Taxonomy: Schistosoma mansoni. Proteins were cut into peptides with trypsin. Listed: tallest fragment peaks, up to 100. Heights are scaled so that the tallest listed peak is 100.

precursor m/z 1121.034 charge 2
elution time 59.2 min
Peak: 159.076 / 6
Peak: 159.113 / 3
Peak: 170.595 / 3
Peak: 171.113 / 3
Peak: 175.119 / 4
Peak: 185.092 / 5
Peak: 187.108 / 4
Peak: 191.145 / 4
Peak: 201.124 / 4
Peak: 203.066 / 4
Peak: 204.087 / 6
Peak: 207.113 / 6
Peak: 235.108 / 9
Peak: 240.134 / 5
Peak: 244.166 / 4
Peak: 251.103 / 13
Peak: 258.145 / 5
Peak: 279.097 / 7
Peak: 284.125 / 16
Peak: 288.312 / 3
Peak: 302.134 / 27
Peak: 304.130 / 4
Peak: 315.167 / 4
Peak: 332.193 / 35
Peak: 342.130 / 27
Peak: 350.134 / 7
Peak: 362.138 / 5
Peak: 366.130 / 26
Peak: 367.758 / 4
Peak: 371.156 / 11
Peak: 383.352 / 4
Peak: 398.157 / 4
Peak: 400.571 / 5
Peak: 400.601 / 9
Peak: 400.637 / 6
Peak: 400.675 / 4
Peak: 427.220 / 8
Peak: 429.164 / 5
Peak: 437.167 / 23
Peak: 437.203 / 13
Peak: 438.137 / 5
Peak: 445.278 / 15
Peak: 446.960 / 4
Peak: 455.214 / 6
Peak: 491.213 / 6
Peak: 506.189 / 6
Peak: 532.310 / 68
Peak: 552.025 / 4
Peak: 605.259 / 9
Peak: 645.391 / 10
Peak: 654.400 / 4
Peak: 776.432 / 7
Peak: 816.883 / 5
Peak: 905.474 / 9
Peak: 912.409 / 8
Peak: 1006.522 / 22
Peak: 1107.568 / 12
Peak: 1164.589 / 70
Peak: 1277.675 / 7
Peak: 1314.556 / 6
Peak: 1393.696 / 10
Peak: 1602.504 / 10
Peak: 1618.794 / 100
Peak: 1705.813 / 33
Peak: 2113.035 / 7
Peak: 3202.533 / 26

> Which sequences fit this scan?
VSDYASPEDLGTTEMISIGQK (99%)

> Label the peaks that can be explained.
1618.794 [y15+], 1164.589 [y11+], 532.310 [y5+], 332.193 [y3+], 1705.813 [y16+], 302.134 [b3+], 342.130 [internal PED], 366.130 [internal SDY], 437.167 [internal SDYA], 1006.522 [y9+], 284.125 [b3-H2O+], 445.278 [y4+], 251.103 [internal DY-CO], 1107.568 [y10+], 645.391 [y6+], 905.474 [y8+], 605.259 [b6-H2O+], 235.108 [internal YA], 350.134 [internal DYA], 1277.675 [y12+], 776.432 [y7+], 279.097 [internal DY], 455.214 [internal PEDL], 207.113 [internal YA-CO], 159.076 [internal AS], 429.164 [internal SPED], 258.145 [y2-NH3+], 362.138 [internal TEM], 185.092 [internal SP], 201.124 [internal IS], 203.066 [internal SD], 315.167 [y3-NH3+], 187.108 [b2+], 159.113 [a2+], 171.113 [internal LG]

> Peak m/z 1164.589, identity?
You are looking at y11+ at m/z 1164.589, which corresponds to the last 11 residues (GTTEMISIGQK), charge 1+.

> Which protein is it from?
Serine/threonine kinase (A0A5K4EUF5), residues 756 to 776; the same sequence is also encoded elsewhere (other genes: 1).

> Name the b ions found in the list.
b2 and b3.

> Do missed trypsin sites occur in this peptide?
No missed sites.